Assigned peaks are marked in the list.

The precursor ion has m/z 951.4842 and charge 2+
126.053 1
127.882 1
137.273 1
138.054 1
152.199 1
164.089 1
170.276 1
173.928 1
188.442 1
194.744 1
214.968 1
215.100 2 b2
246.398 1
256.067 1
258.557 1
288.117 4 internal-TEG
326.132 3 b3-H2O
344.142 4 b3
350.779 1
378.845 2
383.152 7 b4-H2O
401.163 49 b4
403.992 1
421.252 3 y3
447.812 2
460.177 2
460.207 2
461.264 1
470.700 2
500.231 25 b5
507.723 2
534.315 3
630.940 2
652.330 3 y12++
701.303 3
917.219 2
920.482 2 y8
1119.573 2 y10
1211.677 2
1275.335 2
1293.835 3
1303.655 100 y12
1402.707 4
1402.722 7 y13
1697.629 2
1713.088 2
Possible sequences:
* [+42.0106]-ATEGVVPSAQDIAAEFVR - probable
Error: +0.4 ppm | Matched intensity: 79% | Backbone bonds with an ion: 8 of 17 | Stretches of unproven order: A1-T2, P7-S8, A9-Q10, D11-E15, F16-R18

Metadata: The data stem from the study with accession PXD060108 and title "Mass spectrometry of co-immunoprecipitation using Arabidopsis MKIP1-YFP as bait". The sample comes from Arabidopsis thaliana. Conditions of this sample: strain: Col-0; extract: anti-YFP co-immunoprecipitate. Digestion was done with trypsin. Instrument = Q Exactive. The peak lists were processed by MaxQuant, which moves fragments of known charge to their 1+ m/z.